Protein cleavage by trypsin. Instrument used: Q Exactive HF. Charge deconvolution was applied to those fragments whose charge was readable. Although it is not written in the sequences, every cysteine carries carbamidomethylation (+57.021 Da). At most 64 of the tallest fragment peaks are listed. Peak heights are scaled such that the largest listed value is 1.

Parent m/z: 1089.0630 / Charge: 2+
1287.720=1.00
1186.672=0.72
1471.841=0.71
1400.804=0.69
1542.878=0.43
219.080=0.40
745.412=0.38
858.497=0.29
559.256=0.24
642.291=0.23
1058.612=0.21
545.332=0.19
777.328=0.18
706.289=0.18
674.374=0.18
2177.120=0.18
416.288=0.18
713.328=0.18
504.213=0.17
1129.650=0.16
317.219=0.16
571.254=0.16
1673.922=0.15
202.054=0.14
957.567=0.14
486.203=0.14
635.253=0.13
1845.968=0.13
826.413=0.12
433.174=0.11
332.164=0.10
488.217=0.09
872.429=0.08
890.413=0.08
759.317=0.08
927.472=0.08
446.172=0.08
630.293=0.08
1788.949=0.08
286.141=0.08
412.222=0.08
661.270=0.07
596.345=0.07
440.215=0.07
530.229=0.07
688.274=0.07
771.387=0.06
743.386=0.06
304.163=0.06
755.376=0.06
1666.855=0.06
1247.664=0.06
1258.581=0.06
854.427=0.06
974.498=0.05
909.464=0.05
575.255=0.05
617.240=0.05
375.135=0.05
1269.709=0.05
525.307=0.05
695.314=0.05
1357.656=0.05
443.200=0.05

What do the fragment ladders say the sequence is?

At charge 2+, a precursor m/z of 1089.0630 gives a neutral mass of 2176.111 Da.

y series, C-terminal end first, starting from the mass of water plus a proton (19.018):
y? 317.219: +298.201 = an unassigned stretch
y? 416.288: +99.069 = V
y? 545.332: +129.044 = E
y? 674.374: +129.042 = E
y? 745.412: +71.038 = A
y? 858.497: +113.085 = L/I
y? 957.567: +99.070 = V
y? 1058.612: +101.045 = T
y? 1129.650: +71.038 = A
y? 1186.672: +57.022 = G
y? 1287.720: +101.048 = T
y? 1400.804: +113.084 = L/I
y? 1471.841: +71.037 = A
y? 1542.878: +71.037 = A
y? 1673.922: +131.044 = M
y? 1788.949: +115.027 = D
y? 1845.968: +57.019 = G
MH+ minus the last y ion: 331.15 = an unassigned stretch

For the b series, read from the N-terminus and start from a proton (1.007):
b2 219.080: +218.073 = a gap that could be A + M(+15.99), or M + S
b3 332.164: +113.084 = L/I
b5 504.213: +172.049 = a gap that could be D + G
b6 635.253: +131.040 = M
b7 706.289: +71.036 = A
b8 777.328: +71.039 = A
b9 890.413: +113.085 = L/I

From these steps alone: {218.073}LGDMAALTGATVLAEEV{298.201}. Read L as L or I.

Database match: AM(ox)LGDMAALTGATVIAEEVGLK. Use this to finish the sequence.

218.073 = AM(ox) (calculated 218.073)
298.201 = GLK (calculated 298.200)
Peptide mass: 2176.112 Da (calculated).

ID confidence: confident
Annotation: 1287.720 (y(13)) | 1186.672 (y(12)) | 1471.841 (y(15)) | 1400.804 (y(14)) | 1542.878 (y(16)) | 219.080 (b(2)) | 745.412 (y(7)) | 858.497 (y(8)) | 642.291 (b(7)-CH4SO) | 1058.612 (y(10)) | 545.332 (y(5)) | 777.328 (b(8)) | 706.289 (b(7)) | 674.374 (y(6)) | 2177.120 (precursor) | 416.288 (y(4)) | 713.328 (b(8)-CH4SO) | 504.213 (b(5)) | 1129.650 (y(11)) | 317.219 (y(3)) | 571.254 (b(6)-CH4SO) | 1673.922 (y(17)) | 957.567 (y(9)) | 486.203 (b(5)-H2O) | 635.253 (b(6)) | 1845.968 (y(19)) | 826.413 (b(9)-CH4SO) | 433.174 (internal-M(ox)LGD) | 332.164 (b(3)) | 890.413 (b(9)) | 759.317 (b(8)-H2O) | 1788.949 (y(18)) | 286.141 (internal-LGD) | 440.215 (b(5)-CH4SO) | 617.240 (b(6)-H2O) | 375.135 (internal-GDMA) | 1269.709 (y(13)-H2O)